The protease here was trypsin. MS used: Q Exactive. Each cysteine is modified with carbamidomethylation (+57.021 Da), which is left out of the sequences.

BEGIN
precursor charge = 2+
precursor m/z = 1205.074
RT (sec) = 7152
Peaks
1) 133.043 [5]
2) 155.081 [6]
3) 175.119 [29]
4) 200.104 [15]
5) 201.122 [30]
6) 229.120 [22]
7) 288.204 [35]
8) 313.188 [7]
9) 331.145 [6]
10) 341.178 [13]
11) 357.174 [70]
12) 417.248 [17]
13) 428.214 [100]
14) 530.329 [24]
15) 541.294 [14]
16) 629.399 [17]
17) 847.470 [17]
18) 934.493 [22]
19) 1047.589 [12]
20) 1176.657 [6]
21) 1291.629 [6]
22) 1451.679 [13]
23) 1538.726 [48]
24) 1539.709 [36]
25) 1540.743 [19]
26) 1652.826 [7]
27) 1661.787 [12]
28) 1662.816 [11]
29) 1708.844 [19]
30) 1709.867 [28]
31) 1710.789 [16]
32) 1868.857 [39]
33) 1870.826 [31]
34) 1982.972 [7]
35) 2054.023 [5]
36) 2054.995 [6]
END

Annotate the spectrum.
133.043	immonium C(cam)
175.119	y1
200.104	QA internal
201.122	a2
229.120	b2
288.204	y2
313.188	LQA internal
331.145	ICG internal
357.174	b3
417.248	y3
428.214	b4
530.329	y4
541.294	b5
629.399	y5
847.470	y7
934.493	y8
1047.589	y9
1451.679	y12
1538.726	y13
1708.844	y15
1868.857	y16

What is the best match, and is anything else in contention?
DLQAICGLSCDELSSMVLELR
Assignment confidence: very high, 99%
Next best: nothing close

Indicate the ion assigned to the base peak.
At m/z 428.214: b4, corresponding to the first 4 residues (DLQA), charge 1+.

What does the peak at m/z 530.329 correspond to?
m/z 530.329 is assigned as y4, that is, the last 4 residues (LELR), charge 1+.

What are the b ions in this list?
b2, b3, b4 and b5.

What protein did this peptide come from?
Thrombospondin-1 (Thbs1, A0A0G2JV24), residues 266 to 286.